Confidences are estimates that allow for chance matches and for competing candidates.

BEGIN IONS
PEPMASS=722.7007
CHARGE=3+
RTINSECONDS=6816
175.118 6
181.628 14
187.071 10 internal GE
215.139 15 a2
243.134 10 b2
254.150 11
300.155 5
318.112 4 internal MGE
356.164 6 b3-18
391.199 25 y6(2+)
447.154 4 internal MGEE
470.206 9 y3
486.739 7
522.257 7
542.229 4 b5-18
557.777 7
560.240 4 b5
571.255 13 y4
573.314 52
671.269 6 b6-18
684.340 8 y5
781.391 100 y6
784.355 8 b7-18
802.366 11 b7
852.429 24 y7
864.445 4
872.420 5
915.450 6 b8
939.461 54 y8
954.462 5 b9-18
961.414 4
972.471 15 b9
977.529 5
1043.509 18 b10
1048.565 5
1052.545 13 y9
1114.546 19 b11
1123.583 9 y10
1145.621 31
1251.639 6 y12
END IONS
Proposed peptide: ELMGEEILGAALSAPLTC(+57.02)YK (confidence 99%)
Mods: carbamidomethylation on C18 | Molecular formula: C95H156N22O31S2 | Monoisotopic mass: 2165.0748 Da | Explained intensity: 72% | Cleavages seen: 13 of 19 | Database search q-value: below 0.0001 | Measured neutral mass: 2165.080 Da | Residues whose order the peaks leave open: E1-L2, M3-E5, E6-I7, C18-K20

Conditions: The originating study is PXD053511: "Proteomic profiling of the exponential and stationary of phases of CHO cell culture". The sample comes from Cricetulus griseus. Sample conditions: strain: CHO-K1GS (non-antibody producing); material: cell pellet; medium: CD FortiCHO with 4 mM L-glutamine; treatment: cycloheximide before harvest; dose: 100 µg/ml for 5 min; time: 96 h (exponential phase). Peptides were produced with trypsin as the protease. Instrument: Orbitrap Eclipse (fragmentation by HCD).